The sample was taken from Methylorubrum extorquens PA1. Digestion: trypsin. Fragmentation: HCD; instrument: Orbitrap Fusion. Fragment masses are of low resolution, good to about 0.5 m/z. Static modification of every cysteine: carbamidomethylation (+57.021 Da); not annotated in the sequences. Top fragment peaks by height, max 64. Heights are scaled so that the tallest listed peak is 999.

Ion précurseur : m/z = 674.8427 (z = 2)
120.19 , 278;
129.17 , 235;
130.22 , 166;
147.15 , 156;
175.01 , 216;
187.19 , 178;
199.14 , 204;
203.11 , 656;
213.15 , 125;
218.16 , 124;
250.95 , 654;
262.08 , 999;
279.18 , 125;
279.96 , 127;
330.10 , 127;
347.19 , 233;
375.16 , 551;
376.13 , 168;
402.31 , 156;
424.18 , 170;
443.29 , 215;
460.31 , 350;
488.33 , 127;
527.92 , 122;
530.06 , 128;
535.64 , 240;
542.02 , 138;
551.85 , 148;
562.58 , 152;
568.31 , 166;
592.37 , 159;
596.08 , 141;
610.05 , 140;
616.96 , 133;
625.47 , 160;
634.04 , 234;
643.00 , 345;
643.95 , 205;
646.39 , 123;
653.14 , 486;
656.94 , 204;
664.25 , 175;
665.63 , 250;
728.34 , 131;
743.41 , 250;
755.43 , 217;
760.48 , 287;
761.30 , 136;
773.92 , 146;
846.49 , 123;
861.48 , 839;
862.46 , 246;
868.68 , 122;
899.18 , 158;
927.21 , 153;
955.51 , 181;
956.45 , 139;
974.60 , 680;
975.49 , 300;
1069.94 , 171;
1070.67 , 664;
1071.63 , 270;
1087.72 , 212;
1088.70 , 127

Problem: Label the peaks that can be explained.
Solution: 147.15 -> y1, 218.16 -> y2, 402.31 -> y4, 646.39 -> y6, 760.48 -> y7, 861.48 -> y8, 974.60 -> y9, 1087.72 -> y10, 262.08 -> b3, 375.16 -> b4, 488.33 -> b5, 129.17 -> y1-H2O, 743.41 -> y7-NH3, 347.19 -> a4, 460.31 -> a5, 376.13 -> b4 13C, 761.30 -> y7 13C, 862.46 -> y8 13C, 975.49 -> y9 13C, 1088.70 -> y10 13C

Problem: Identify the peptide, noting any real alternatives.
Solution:
* GGM[+15.9949]ILTNDEALAK: 99%

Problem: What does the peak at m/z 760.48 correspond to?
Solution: The annotation at m/z 760.48 is y7, which stands for the last 7 residues (NDEALAK), charge 1+.